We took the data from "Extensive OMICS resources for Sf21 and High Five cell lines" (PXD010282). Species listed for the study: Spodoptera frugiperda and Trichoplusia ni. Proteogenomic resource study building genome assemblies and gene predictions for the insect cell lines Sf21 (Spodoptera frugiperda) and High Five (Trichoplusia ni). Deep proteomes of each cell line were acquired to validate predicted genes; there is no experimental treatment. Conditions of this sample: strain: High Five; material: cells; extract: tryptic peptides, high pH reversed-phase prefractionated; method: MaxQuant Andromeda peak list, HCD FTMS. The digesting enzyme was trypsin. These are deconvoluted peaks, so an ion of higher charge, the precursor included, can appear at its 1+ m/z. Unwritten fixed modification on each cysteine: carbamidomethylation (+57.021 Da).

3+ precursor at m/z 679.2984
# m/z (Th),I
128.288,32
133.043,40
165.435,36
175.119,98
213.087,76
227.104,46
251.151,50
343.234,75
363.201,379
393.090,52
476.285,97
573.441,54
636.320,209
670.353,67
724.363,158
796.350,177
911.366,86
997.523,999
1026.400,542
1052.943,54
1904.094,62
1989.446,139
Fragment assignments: y1 (175.12) | y3 (363.20) | y4 (476.29) | y5 (636.32) | y6 (796.35) | y7 (911.37) | y8 (1026.40) | b2 (251.15) | b7 (724.36) | immonium C(cam) (133.04)
ID: IHGSLSETGQDDCCISTR (near certain, 99%)
Molecular formula: C79H130N26O33S2
Theoretical neutral mass: 2034.8735 Da
Error: -0.1 ppm
Share of listed intensity explained: 52%
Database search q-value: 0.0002
Protein: Heterogeneous nuclear ribonucleoprotein A1-like (LOC113498962, A0A7E5W339)
Location: 33-50
Residues whose order the peaks leave open: I1-H2, G3-E7, T8-Q10, S16-T17